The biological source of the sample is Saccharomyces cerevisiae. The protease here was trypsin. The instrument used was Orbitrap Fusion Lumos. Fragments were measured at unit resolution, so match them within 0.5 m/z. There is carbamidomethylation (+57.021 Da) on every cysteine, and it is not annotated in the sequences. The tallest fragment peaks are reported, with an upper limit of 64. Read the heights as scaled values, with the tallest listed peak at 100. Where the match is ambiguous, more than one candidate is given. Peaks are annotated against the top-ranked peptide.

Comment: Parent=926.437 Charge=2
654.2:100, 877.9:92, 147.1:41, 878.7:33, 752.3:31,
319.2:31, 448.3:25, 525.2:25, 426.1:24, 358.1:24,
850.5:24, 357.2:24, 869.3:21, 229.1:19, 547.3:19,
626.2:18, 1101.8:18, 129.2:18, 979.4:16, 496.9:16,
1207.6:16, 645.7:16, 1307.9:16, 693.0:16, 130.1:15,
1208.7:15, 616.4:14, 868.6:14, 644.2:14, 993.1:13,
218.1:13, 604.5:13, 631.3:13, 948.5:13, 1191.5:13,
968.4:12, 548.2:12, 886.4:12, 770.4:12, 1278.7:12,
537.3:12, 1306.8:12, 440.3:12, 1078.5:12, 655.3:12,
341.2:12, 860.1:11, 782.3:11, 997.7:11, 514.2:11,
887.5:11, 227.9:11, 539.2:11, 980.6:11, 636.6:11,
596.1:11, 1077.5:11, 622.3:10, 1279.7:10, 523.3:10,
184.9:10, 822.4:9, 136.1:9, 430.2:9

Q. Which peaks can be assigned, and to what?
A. 147.1 is y1; 218.1 is y2; 319.2 is y3; 448.3 is y4; 547.3 is y5; 357.2 is b3; 752.3 is b6; 948.5 is b8; 1077.5 is b9; 1191.5 is b10; 886.4 is y8-18; 426.1 is b4-98; 525.2 is b5-98; 850.5 is b8-98; 979.4 is b9-98; 1207.6 is b11-98; 604.5 is b11-98^2+; 129.2 is a1; 654.2 is b6-98 or b12-98^2+; 877.9 is parent-98^2+; 980.6 is b9-98 isotope; 1208.7 is b11-98 isotope

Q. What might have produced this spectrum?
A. RAES(+79.97)VEPVENNVETAK
Chance of being right: 0.99

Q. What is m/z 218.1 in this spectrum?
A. It is y2 at m/z 218.1: the last 2 residues (AK), charge 1+.

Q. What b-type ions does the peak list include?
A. b3, b6, b8, b9 and b10.

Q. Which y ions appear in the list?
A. y1, y2, y3, y4 and y5.

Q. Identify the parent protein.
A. Protein SPP41 (SPP41, P38904), residues 1011 to 1026.